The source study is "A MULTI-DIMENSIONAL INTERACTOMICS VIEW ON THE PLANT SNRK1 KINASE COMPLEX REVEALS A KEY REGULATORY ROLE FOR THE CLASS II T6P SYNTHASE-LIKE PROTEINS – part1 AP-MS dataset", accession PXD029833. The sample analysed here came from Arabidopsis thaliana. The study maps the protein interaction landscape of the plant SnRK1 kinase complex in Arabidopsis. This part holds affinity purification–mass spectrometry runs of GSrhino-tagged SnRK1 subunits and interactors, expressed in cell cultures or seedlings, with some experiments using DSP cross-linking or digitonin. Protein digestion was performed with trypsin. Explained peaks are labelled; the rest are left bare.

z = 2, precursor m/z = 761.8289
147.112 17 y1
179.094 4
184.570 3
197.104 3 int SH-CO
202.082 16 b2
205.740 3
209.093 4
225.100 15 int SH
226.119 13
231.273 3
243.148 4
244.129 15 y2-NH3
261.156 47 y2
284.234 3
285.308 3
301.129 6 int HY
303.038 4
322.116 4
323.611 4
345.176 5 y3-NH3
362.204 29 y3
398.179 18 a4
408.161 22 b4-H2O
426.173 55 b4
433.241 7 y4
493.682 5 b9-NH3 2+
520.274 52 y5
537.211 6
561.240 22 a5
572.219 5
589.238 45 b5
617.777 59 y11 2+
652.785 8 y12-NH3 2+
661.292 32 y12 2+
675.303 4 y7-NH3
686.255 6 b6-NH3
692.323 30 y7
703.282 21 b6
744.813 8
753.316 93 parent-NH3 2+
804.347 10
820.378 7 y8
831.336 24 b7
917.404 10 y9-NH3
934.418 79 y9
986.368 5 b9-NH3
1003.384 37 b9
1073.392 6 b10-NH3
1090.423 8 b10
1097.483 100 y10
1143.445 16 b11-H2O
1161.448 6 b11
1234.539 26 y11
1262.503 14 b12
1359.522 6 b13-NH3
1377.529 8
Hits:
1) NSSHYNQGDSATNK, confident
Modified residues: none; Mass error: -0.8 ppm; Intensity explained: 92%; Backbone bonds with an ion: 11 of 13; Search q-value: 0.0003; Observed mass: 1521.643 Da